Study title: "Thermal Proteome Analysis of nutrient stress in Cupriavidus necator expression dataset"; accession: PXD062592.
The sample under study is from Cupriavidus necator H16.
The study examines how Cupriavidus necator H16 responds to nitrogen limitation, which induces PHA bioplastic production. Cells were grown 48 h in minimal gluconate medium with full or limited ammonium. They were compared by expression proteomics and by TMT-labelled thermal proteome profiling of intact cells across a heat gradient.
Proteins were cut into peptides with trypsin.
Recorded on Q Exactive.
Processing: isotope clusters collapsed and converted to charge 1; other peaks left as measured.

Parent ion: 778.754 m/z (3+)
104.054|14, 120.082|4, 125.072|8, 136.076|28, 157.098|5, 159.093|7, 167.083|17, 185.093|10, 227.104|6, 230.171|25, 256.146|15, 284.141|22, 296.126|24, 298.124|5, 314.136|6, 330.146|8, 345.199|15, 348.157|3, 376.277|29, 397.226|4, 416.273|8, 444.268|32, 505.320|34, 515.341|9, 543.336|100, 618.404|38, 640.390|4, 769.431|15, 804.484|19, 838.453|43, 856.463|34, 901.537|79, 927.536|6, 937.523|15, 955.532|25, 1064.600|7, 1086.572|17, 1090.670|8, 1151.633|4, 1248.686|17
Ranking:
1. [+229.1629]-DVVPESVMPSYPWLEK[+229.1629], probability 0.99
Share of listed intensity explained: 97%
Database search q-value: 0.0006
From protein: Cbb3-type cytochrome oxidase, monoheme subunit II (ccoO, Q0K9A7)
Location: 136-151
Protein's organism: Cupriavidus necator
Observed mass: 2333.240 Da
Ion assignments:
  104.054 imm(M)
  136.076 imm(Y)
  157.098 internal PS-CO
  159.093 imm(W)
  167.083 internal PS-H2O
  185.093 internal PS
  227.104 internal PE
  230.171 intact tag
  256.146 internal PW-CO
  284.141 internal PW
  296.126 internal PES-H2O
  314.136 internal PES
  330.146 internal PSY-H2O
  345.199 b1+
  348.157 internal PSY
  376.277 y1+
  397.226 internal PWL
  416.273 a2+
  444.268 b2+
  505.320 y2+
  515.341 a3+
  543.336 b3+
  618.404 y3+
  640.390 b4+
  769.431 b5+
  804.484 y4+
  838.453 b6-H2O+
  856.463 b6+
  901.537 y5+
  927.536 a7+
  937.523 b7-H2O+
  955.532 b7+
  1064.600 y6+
  1086.572 b8+
  1151.633 y7+
  1248.686 y8+